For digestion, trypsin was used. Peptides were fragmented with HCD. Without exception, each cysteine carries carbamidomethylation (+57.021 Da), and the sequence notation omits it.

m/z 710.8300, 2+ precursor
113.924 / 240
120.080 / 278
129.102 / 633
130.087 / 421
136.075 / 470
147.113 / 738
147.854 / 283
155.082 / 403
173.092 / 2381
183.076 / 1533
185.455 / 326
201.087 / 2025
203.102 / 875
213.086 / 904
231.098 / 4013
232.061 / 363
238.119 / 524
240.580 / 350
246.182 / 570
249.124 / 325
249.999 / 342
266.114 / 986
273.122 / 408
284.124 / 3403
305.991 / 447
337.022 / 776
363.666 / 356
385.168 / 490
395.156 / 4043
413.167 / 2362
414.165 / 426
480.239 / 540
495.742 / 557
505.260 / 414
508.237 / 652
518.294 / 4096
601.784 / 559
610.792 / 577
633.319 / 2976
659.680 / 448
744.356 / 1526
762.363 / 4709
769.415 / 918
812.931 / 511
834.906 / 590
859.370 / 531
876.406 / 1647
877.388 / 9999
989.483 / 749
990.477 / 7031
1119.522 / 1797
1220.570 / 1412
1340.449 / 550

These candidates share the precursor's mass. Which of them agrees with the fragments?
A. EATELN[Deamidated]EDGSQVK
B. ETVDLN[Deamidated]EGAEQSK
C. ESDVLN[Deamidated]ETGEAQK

Option A: EATELN[Deamidated]EDGSQVK. Totals of matched b and y ions: 12 for A, 3 for B and 6 for C.

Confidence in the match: 0.90
Fragment matches: y1 +K (147.113), y2 +V (246.182), y5 +GSQ (518.294), y6 +D (633.319), y7 +E (762.363), y8 +N[Deamidated] (877.388), y9 +L (990.477), y9²⁺ (495.742), y10 +E (1119.522), y11 +T (1220.570), y11²⁺ (610.792), b2 +EA (201.087), y1-H2O (129.102), y1-NH3 (130.087), y7-H2O (744.356), y8-H2O (859.370), y11-H2O²⁺ (601.784), b2-H2O (183.076), b3-H2O (284.124), b4-H2O (413.167), a2 (173.092), internal-TE-CO (203.102), internal-TE-H2O (213.086), internal-TE (231.098), internal-GSQ (273.122)